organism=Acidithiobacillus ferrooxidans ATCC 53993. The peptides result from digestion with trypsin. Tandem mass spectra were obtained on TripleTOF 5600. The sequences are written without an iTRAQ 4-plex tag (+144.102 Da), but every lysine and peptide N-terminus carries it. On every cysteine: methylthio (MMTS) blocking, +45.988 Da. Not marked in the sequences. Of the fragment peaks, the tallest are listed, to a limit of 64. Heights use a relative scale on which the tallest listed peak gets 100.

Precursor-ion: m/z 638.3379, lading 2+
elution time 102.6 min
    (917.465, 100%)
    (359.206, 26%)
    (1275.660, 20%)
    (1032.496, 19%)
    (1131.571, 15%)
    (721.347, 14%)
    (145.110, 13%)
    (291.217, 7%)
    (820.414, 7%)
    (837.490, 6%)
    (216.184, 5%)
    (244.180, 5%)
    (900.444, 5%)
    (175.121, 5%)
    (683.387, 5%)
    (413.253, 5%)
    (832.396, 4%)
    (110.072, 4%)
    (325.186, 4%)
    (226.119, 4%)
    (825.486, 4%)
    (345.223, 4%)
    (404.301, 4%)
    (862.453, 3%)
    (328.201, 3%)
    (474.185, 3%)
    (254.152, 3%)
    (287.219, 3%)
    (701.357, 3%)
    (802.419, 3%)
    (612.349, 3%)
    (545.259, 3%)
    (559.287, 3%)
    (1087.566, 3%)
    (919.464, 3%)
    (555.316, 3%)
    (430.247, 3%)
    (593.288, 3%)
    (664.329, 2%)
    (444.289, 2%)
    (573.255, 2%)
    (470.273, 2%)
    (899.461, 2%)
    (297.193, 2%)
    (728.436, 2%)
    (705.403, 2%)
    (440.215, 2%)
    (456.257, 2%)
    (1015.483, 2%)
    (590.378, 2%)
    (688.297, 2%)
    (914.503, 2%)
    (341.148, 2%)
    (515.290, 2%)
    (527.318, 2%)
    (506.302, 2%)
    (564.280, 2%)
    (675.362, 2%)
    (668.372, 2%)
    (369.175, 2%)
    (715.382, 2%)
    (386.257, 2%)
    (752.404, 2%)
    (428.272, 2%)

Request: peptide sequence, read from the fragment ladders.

The precursor sits at m/z 638.3379 with charge 2+, so the neutral mass is 1274.661 Da.

y series, read from the C-terminus, starting from water plus a proton (19.018):
y1 175.121: +156.103 = R
y3 345.223: +170.102 = maybe A + V, or G + L/I; order not shown
y4 444.289: +99.066 = V
y5 593.288: +148.999 = C(+45.99)
y6 664.329: +71.041 = A
y7 721.347: +57.018 = G
y8 820.414: +99.067 = V
y9 917.465: +97.051 = P
y10 1032.496: +115.031 = D
End of the y ladder to MH+: 243.17 = V with the terminal +144.10

The b series is read from the N-terminus and starts from a proton (1.007):
b1 244.180: +243.173 = V with the terminal +144.10
b2 359.206: +115.026 = D
b3 456.257: +97.051 = P
b4 555.316: +99.059 = V
b5 612.349: +57.033 = G
b6 683.387: +71.038 = A
b7 832.396: +149.009 = C(+45.99)

Partial sequence: VDPVGACV[170.102 Da]R.

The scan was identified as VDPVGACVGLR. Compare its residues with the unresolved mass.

The gap of 170.102 is GL, calculated 170.106.
Whole peptide: calculated 1274.660 Da, measured 1274.661.

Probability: 99%
Annotation: {"175.12": "y1", "345.22": "y3", "444.29": "y4", "593.29": "y5", "664.33": "y6", "721.35": "y7", "820.41": "y8", "917.47": "y9", "1032.50": "y10", "244.18": "b1", "359.21": "b2", "456.26": "b3", "555.32": "b4", "612.35": "b5", "683.39": "b6", "832.40": "b7", "328.20": "y3-NH3", "900.44": "y9-NH3", "1015.48": "y10-NH3", "216.18": "a1", "1275.66": "prec", "325.19": "internal PVGA", "369.18": "internal DPVG", "474.19": "internal PVGAC", "573.26": "internal PVGACV", "145.11": "cleaved tag"}